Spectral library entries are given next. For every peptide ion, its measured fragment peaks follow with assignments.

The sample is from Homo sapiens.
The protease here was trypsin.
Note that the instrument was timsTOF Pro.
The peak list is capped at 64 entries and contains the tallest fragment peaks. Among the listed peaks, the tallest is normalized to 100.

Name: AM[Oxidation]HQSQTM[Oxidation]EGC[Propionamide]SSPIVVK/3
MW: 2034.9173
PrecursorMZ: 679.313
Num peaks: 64
282.637 11
285.628 8
290.133 7
321.715 9 y6++
333.138 10
356.142 16 b3
400.675 11 b7++
429.667 8
434.182 9
438.678 8
447.182 16
452.256 17 y8++
454.931 9
456.179 8
456.674 9
457.022 8
465.186 9 b8-H2O++
474.189 14 b8++
474.700 19
481.216 9 int HQSQ
496.876 9
524.705 8
539.717 7
550.714 8
553.225 8 b5-H2O
555.388 42 y5
564.174 10
565.339 8
571.230 15 b5
579.616 9
611.308 8
619.305 21
630.642 10
642.424 23 y6
645.750 14
654.260 8
658.986 22
673.285 7
673.648 8 p-NH3+++
692.281 8
699.290 32 b6
701.288 8
729.452 100 y7
736.363 12
756.309 16
780.474 7
782.340 15 b7-H2O
783.829 8
800.338 26 b7
801.319 8
833.345 8
865.370 11
883.381 18 b8-CH4SO
903.495 45 y8
931.355 19
947.366 26 b8
960.520 20 y9
961.520 25
967.394 19
1076.417 11 b9
1089.562 61 y10
1133.433 43 b10
1953.912 18
1971.928 22
Estimated probability: 99%